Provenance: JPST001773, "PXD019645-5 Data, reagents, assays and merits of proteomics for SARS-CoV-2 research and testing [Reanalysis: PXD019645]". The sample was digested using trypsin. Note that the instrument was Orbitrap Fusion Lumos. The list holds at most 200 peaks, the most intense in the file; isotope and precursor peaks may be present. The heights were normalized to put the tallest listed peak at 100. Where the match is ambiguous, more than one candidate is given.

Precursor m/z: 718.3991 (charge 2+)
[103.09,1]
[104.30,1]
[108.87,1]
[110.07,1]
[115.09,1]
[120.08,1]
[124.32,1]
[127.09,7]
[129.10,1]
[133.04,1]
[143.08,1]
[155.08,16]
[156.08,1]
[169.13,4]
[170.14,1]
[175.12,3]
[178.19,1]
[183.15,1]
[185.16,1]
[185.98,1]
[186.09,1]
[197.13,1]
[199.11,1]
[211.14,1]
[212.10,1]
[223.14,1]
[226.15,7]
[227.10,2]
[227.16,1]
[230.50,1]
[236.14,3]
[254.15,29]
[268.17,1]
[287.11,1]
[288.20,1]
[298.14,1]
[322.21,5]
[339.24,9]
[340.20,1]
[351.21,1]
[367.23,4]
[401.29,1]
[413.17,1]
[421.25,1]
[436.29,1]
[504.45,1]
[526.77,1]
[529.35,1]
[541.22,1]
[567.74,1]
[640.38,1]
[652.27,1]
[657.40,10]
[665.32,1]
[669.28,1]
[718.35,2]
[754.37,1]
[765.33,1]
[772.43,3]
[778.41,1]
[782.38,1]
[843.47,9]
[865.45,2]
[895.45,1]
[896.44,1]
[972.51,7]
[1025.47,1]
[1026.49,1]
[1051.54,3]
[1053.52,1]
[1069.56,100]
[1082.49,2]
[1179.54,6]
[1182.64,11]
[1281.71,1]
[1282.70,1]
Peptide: GPVLPEADQQILR
How sure: 0.99
Modifications: none
Molecular formula: C63H106N18O20
Calculated mass: 1434.7831 Da
Peaks accounted for: 175.12 is y1 | 288.20 is y2 | 401.29 is y3 | 529.35 is y4 | 657.40 is y5 | 772.43 is y6 | 843.47 is y7 | 972.51 is y8 | 1069.56 is y9 | 1182.64 is y10 | 1281.71 is y11 | 155.08 is b2 | 254.15 is b3 | 367.23 is b4 | 640.38 is y5-NH3 | 526.77 is y9-NH3++ | 236.14 is b3-H2O | 127.09 is a2 | 226.15 is a3 | 339.24 is a4 | 169.13 is internal PV-CO | 183.15 is internal LP-CO | 197.13 is internal PV | 199.11 is internal PE-CO | 211.14 is internal LP | 227.10 is internal PE | 298.14 is internal PEA | 413.17 is internal PEAD | 541.22 is internal PEADQ | 669.28 is internal PEADQQ | 156.08 is b2 isotope | 170.14 is internal PV-CO isotope | 227.16 is a3 isotope